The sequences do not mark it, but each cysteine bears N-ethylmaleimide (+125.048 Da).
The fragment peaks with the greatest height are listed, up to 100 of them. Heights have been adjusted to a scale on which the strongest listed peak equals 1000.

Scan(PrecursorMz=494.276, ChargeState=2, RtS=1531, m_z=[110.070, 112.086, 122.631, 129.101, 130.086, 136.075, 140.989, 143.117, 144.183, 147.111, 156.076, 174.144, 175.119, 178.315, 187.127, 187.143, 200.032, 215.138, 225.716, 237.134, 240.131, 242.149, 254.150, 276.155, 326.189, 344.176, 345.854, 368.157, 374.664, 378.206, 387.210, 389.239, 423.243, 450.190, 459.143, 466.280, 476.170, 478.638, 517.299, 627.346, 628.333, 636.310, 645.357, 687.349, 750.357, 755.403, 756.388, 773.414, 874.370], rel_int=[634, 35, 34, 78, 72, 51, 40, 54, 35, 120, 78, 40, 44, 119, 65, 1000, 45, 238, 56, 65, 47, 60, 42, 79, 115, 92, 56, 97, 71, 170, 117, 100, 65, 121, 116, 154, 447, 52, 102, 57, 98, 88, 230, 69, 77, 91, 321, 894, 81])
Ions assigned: 147.111 is y1 +K, 276.155 is y2 +E, 389.239 is y3 +I, 517.299 is y4 +Q, 645.357 is y5 +Q, 773.414 is y6 +Q, 387.210 is y6^2, 215.138 is b2 +TL, 129.101 is y1-H2O, 130.086 is y1-NH3, 627.346 is y5-H2O, 628.333 is y5-NH3, 755.403 is y6-H2O, 756.388 is y6-NH3, 378.206 is y6-H2O^2, 187.143 is a2, 242.149 is LQ internal
Match: TLQQQIEK
Probability: 0.99
Other contenders: n/a
Modifications: none | Theoretical neutral mass: 986.5397 Da | Explained intensity: 55% | Backbone bonds with an ion: 6 of 7 | Specificity: one end was not made by the enzyme | Residues whose order the peaks leave open: T1-L2

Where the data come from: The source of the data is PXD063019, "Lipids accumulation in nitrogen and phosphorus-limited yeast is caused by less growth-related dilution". The study's record names Yarrowia lipolytica and Rhodotorula toruloides. Experimental condition: strain: IFO0880; material: cells; method: label-free data-dependent acquisition, Orbitrap Fusion Lumos. Proteins were digested with trypsin. The spectra were recorded with HCD fragmentation.